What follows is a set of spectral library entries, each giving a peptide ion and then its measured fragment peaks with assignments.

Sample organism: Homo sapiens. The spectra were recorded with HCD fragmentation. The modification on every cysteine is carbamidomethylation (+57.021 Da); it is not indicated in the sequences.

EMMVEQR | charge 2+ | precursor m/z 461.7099
116.0713: 1
120.0812: 1
129.1026: 2
142.0690: 1
149.0451: 8
157.1091: 2 <y1-18>
158.0908: 1 <y1-17>
158.1012: 2
167.0557: 4
167.0816: 34
167.0952: 1
175.1192: 19 <y1>
185.0921: 25
187.0912: 1
195.0767: 2
203.1213: 14 <internal MV-28>
215.0849: 2
225.0426: 4
231.1173: 2 <internal MV>
233.0957: 16 <a2>
240.0970: 2
243.0796: 6 <b2-18>
258.1440: 1
261.0908: 9 <b2>
262.1280: 1
266.1478: 2 <y4^2+>
267.1568: 1
268.1413: 2
269.1255: 2
285.1675: 2 <y2-18>
286.1505: 9 <y2-17>
298.1227: 4
301.1907: 1
303.1776: 60 <y2>
307.6670: 2
324.9882: 2
341.0179: 26
342.9949: 4
354.1763: 2
359.0284: 100
360.0273: 2
374.1199: 30 <b3-18>
380.1576: 4
397.1822: 4
414.2107: 11 <y3-18>
415.1966: 5 <y3-17>
429.0885: 22
432.2205: 65 <y3>
434.4643: 3
444.2227: 2
513.2817: 2 <y4-18>
514.2646: 5 <y4-17>
531.2894: 48 <y4>
548.2540: 1
645.3026: 2 <y5-17>
662.3285: 41 <y5>
How sure: 0.99

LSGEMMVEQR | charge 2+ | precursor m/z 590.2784
112.0876: 2 <R-17 immonium>
117.0663: 2 <internal SG-28>
125.1077: 13
128.1075: 4
129.0663: 3
129.1024: 6
130.0506: 5
130.0873: 8
136.0761: 5
138.0920: 2
141.0661: 3
145.0610: 9 <internal SG>
147.0108: 2
147.1136: 5
155.1183: 13
158.0926: 5 <y1-17>
159.0767: 4 <internal GE-28>
167.0814: 4
169.3049: 2
170.0451: 3
171.1132: 2
173.1284: 48 <a2>
175.1194: 39 <y1>
183.1130: 11 <b2-18>
183.1485: 2
185.0752: 2
185.0918: 14
185.1652: 14
187.0713: 22 <internal GE>
187.0870: 3
189.1225: 4
195.0764: 5
201.1236: 31 <b2>
209.0933: 2
211.1445: 5
212.1031: 14
213.0870: 4
213.1592: 5
215.1402: 2
226.1187: 2
239.1402: 4
240.0975: 4
240.1340: 25 <b3-18>
243.1330: 4
244.1317: 2
246.1078: 3
246.1568: 3
256.0924: 3 <internal SGE-18>
258.1449: 4 <b3>
261.0910: 5 <internal EM>
263.0888: 8 <internal MM>
268.1387: 3
269.1256: 3
274.1026: 20 <internal SGE>
280.1652: 3
284.0890: 2
285.1417: 3
286.1506: 15 <y2-17>
303.1778: 88 <y2>
306.1448: 3
309.1190: 3
311.1340: 3
318.1120: 13 <internal GEM>
324.1550: 3
329.1459: 2
341.1808: 2
342.1655: 4
347.1111: 2
357.2134: 3
359.1924: 5 <a4>
369.1763: 5 <b4-18>
373.1535: 3
387.1333: 3
387.1863: 5 <b4>
397.1820: 3
405.1448: 10 <internal SGEM>
414.2081: 4 <y3-18>
415.1965: 3 <y3-17>
425.2033: 5
432.2201: 38 <y3>
484.7874: 9
514.2580: 3 <y4-17>
518.1751: 3
520.2764: 3
531.2891: 56 <y4>
633.3608: 4
662.3293: 100 <y5>
730.4145: 15
763.3607: 4
793.3687: 77 <y6>
817.4514: 5
822.1873: 3
922.4089: 12 <y7>
961.4252: 4 <y8-18>
965.4211: 3
979.4354: 74 <y8>
1048.4587: 4 <y9-18>
1066.4636: 45 <y9>
1076.4452: 10
1212.5588: 3
How sure: 0.99

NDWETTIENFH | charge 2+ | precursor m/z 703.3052
110.0716: 16 <H immonium>
113.5803: 1
117.0574: 2
120.0752: 1
120.0814: 12 <F immonium>
124.9484: 1
129.0661: 1
129.1024: 3
130.0655: 10
132.0810: 7
133.0862: 1
133.6663: 1
136.0759: 20
143.0455: 3
156.0769: 50 <y1>
159.0918: 100 <W immonium>
167.0453: 2
170.0599: 8
171.1125: 3
175.1193: 4
176.8679: 1
184.0712: 14
185.0558: 4
187.0720: 1
187.0874: 2
188.3233: 1
195.0772: 2
202.0825: 14 <a2>
212.0662: 4 <b2-18>
213.0505: 4 <b2-17>
215.1392: 3 <internal TI>
216.1016: 4
216.1360: 1
230.0772: 42 <b2>
234.1244: 3
243.1352: 2 <internal IE>
247.1299: 2
251.1509: 17
269.0887: 4
274.1189: 10 <internal DW-28>
274.1867: 4
283.1440: 11
284.1026: 3
288.1343: 3 <internal WE-28>
299.1025: 8
301.1121: 3
302.1133: 8 <internal DW>
303.1449: 24 <y2>
312.0977: 2
314.1354: 3
316.1296: 14 <internal WE>
357.1793: 4 <internal IEN>
371.1357: 7
381.1191: 2
387.2034: 2
398.1458: 3 <b3-18>
399.1236: 4
400.1479: 2
416.1569: 39 <b3>
417.1905: 24 <y3>
418.1879: 4
426.1666: 4
427.1639: 2
437.2305: 28
500.2068: 2
510.7070: 2
523.2840: 2
528.2274: 15
529.2132: 3
545.1954: 7 <b4>
545.3080: 4
546.2298: 25 <y4>
559.2819: 2
571.2544: 8
602.3263: 4
605.2935: 3
616.3180: 2
659.3140: 23 <y5>
660.3261: 19
671.2983: 2
688.3302: 3
706.3399: 3
742.3482: 3 <y6-18>
760.3603: 25 <y6>
788.4191: 4
817.3778: 3
826.3796: 3
843.3938: 3 <y7-18>
844.3912: 3 <y7-17>
861.2505: 2
861.4097: 50 <y7>
863.3990: 3
875.4650: 12
954.4307: 3
972.4443: 18 <y8-18>
973.4319: 13 <y8-17>
990.4507: 30 <y8>
1019.4185: 4
1159.5098: 4 <y9-17>
1176.5269: 14 <y9>
How sure: 0.99